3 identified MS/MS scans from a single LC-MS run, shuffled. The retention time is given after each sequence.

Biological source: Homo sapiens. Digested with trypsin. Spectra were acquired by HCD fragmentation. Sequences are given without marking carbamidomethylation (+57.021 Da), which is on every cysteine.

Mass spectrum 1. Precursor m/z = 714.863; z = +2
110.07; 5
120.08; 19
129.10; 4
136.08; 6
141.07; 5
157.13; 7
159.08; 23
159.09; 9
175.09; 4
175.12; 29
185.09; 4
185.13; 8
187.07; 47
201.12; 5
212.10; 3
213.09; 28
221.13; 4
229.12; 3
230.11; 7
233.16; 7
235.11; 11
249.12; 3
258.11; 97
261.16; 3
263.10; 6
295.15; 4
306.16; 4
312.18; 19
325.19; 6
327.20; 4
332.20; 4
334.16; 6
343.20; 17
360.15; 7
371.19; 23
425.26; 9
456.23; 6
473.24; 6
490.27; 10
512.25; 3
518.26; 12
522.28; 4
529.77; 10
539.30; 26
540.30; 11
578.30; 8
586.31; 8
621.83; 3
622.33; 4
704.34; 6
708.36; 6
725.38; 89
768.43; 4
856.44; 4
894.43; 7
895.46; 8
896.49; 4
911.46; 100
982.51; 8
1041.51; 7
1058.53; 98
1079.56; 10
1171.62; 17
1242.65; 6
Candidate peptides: {"N(deam)AALFWWNLHR": 0.99}
Peak assignments:
175.12,y1
312.18,y2
425.26,y3
539.30,y4
725.38,y5
911.46,y6
456.23,y6^2+
1058.53,y7
529.77,y7^2+
1171.62,y8
586.31,y8^2+
1242.65,y9
621.83,y9^2+
187.07,b2
258.11,b3
371.19,b4
518.26,b5
704.34,b6
295.15,y2-17
522.28,y4-17
708.36,y5-17
894.43,y6-17
1041.51,y7-17
159.08,a2
230.11,a3
343.20,a4
490.27,a5
157.13,int(AL-28)
185.13,int(AL)
233.16,int(LF-28)
261.16,int(LF)
306.16,int(FW-28)
332.20,int(ALF)
334.16,int(FW)
110.07,imm H
120.08,imm F
159.09,imm W
622.33,y9^2+ iso1
RT (min): 62.1

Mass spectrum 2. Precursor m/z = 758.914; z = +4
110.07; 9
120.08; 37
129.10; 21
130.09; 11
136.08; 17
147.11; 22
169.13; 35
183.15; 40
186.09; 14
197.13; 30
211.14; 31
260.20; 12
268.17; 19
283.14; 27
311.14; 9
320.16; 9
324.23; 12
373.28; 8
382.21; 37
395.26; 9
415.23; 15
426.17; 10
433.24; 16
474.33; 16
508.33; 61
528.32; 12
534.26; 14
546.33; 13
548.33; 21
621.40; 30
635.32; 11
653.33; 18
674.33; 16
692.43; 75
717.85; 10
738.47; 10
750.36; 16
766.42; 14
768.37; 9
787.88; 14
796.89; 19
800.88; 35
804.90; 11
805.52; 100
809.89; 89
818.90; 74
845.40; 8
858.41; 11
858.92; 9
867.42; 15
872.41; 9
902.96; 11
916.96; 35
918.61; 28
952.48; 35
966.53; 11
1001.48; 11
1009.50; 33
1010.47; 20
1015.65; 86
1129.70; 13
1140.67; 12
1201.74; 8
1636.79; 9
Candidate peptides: {"FYDKVLSLHEDSTTPVANPLLAFTLIK": 0.99}
Peak assignments:
147.11,y1
260.20,y2
373.28,y3
474.33,y4
621.40,y5
692.43,y6
805.52,y7
918.61,y8
1015.65,y9
508.33,y9^2+
1129.70,y10
311.14,b2
426.17,b3
653.33,b5
766.42,b6
966.53,b8
674.33,b11^2+
717.85,b12^2+
768.37,b13^2+
1636.79,b14
818.90,b14^2+
867.42,b15^2+
916.96,b16^2+
952.48,b17^2+
635.32,b17^3+
1009.50,b18^2+
129.10,y1-18
130.09,y1-17
809.89,b14-18^2+
283.14,a2
169.13,int(PV-28)
183.15,int(PL-28)
186.09,int(AN)
197.13,int(PV)
211.14,int(PL)
268.17,int(PVA)
320.16,int(AFT)
324.23,int(PLL)
382.21,int(PVAN)
395.26,int(PLLA)
433.24,int(LAFT)
110.07,imm H
120.08,imm F
136.08,imm Y
RT (min): 62.2

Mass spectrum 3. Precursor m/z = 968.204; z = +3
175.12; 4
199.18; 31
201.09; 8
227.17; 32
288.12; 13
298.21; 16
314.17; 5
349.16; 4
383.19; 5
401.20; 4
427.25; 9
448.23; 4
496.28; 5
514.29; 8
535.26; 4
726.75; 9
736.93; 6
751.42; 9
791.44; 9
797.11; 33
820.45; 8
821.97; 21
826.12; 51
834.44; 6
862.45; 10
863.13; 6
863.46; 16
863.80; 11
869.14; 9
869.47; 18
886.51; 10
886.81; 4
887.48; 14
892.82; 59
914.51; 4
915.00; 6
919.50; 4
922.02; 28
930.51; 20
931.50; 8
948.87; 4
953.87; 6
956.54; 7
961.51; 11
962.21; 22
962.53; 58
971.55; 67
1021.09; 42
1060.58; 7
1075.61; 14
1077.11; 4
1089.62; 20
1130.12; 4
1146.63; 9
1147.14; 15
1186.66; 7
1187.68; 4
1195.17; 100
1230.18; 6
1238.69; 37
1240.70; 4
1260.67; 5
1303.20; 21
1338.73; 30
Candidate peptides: {"LLAESPNHVVAEAVIQRPNIPHLQTR": 0.99}
Peak assignments:
175.12,y1
751.42,y6
1075.61,y9
736.93,y12^2+
821.97,y14^2+
886.51,y15^2+
922.02,y16^2+
971.55,y17^2+
1021.09,y18^2+
1089.62,y19^2+
1146.63,y20^2+
1195.17,y21^2+
1238.69,y22^2+
1303.20,y23^2+
869.14,y23^3+
1338.73,y24^2+
892.82,y24^3+
930.51,y25^3+
227.17,b2
298.21,b3
427.25,b4
514.29,b5
862.45,b8
961.51,b9
1060.58,b10
1260.67,b12
914.51,b17^2+
1186.66,y21-17^2+
1230.18,y22-17^2+
496.28,b5-18
199.18,a2
834.44,a8
962.21,prec-18^3+
962.53,prec-17^3+
201.09,int(AE)
288.12,int(AES)
314.17,int(LAE)
349.16,int(PNH)
401.20,int(LAES)
448.23,int(PNHV)
869.47,y23^3+ iso1
1147.14,y20^2+ iso1
RT (min): 49.5